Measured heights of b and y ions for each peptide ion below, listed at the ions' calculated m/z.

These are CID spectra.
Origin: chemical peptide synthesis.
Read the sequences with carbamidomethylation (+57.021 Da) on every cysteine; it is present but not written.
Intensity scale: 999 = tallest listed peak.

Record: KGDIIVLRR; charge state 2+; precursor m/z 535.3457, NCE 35
175.119(269) [y1]
186.124(15) [b2]
264.163(5) [b5(2+)]
272.190(36) [y4(2+)]
301.151(119) [b3]
313.697(26) [b6(2+)]
328.732(42) [y5(2+)]
331.220(21) [y2]
370.239(15) [b7(2+)]
385.274(999) [y6(2+)]
414.235(105) [b4]
442.787(271) [y7(2+)]
444.304(88) [y3]
448.290(63) [b8(2+)]
471.298(441) [y8(2+)]
543.373(128) [y4]
626.387(60) [b6]
656.457(98) [y5]
739.471(60) [b7]
769.541(169) [y6]
884.568(18) [y7]
895.572(408) [b8]
941.589(514) [y8]

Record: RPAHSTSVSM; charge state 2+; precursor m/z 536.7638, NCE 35
150.058(1) [y1]
237.090(279) [y2]
254.161(68) [b2]
275.148(9) [b5(2+)]
325.672(96) [b6(2+)]
336.159(25) [y3]
369.188(142) [b7(2+)]
410.187(547) [y8(2+)]
418.722(230) [b8(2+)]
423.191(23) [y4]
458.713(3) [y9(2+)]
462.238(999) [b9(2+)]
462.257(999) [b4]
524.238(21) [y5]
549.289(59) [b5]
611.271(31) [y6]
650.337(101) [b6]
737.369(101) [b7]
748.329(40) [y7]
819.367(49) [y8]
836.437(479) [b8]
916.419(6) [y9]
923.469(33) [b9]

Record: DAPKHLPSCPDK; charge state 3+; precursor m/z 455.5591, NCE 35
147.113(30) [y1]
180.100(23) [y3(2+)]
187.071(68) [b2]
260.115(10) [y4(2+)]
262.140(6) [y2]
275.143(28) [b5(2+)]
284.124(5) [b3]
331.685(157) [b6(2+)]
352.158(999) [y6(2+)]
359.193(35) [y3]
380.211(5) [b7(2+)]
408.700(145) [y7(2+)]
412.219(17) [b4]
423.727(13) [b8(2+)]
477.229(36) [y8(2+)]
503.742(39) [b9(2+)]
519.223(36) [y4]
541.277(18) [y9(2+)]
549.278(217) [b5]
552.269(91) [b10(2+)]
589.803(403) [y10(2+)]
606.255(72) [y5]
609.782(166) [b11(2+)]
625.322(11) [y11(2+)]
662.362(307) [b6]
703.308(595) [y6]
759.415(2) [b7]
816.392(16) [y7]
846.447(1) [b8]
953.451(28) [y8]
1006.477(3) [b9]

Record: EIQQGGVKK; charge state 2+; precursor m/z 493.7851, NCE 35
147.113(55) [y1]
216.152(42) [y4(2+)]
243.134(20) [b2]
244.663(101) [y5(2+)]
275.208(48) [y2]
371.193(165) [b3]
372.722(359) [y7(2+)]
374.276(37) [y3]
429.264(547) [y8(2+)]
431.298(105) [y4]
488.319(999) [y5]
499.251(43) [b4]
613.294(44) [b6]
616.378(219) [y6]
712.362(105) [b7]
744.436(223) [y7]
840.457(118) [b8]
857.520(39) [y8]

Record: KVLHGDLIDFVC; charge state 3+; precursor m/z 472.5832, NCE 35
171.131(1) [b3(2+)]
179.048(118) [y1]
268.171(1) [b5(2+)]
278.117(15) [y2]
325.685(1) [b6(2+)]
341.255(1) [b3]
382.227(1) [b7(2+)]
425.185(3) [y3]
438.769(5) [b8(2+)]
478.314(1) [b4]
496.282(9) [b9(2+)]
535.335(1) [b5]
538.247(1) [y9(2+)]
540.212(1) [y4]
569.816(71) [b10(2+)]
619.351(999) [b11(2+)]
644.324(1) [y11(2+)]
650.362(1) [b6]
763.446(1) [b7]
766.380(1) [y6]
876.530(1) [b8]
991.557(1) [b9]
1138.625(2) [b10]
1237.694(1) [b11]

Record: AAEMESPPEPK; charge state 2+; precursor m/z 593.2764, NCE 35
244.166(429) [y2]
272.124(168) [b3]
284.160(4) [y5(2+)]
373.208(22) [y3]
392.198(2) [y7(2+)]
403.165(127) [b4]
457.718(24) [y8(2+)]
470.261(99) [y4]
522.239(287) [y9(2+)]
532.207(403) [b5]
557.758(39) [y10(2+)]
567.314(999) [y5]
619.239(436) [b6]
654.346(798) [y6]
716.292(36) [b7]
783.388(486) [y7]
813.345(23) [b8]
914.429(353) [y8]
942.387(822) [b9]
1039.440(16) [b10]
1043.471(70) [y9]
1114.509(2) [y10]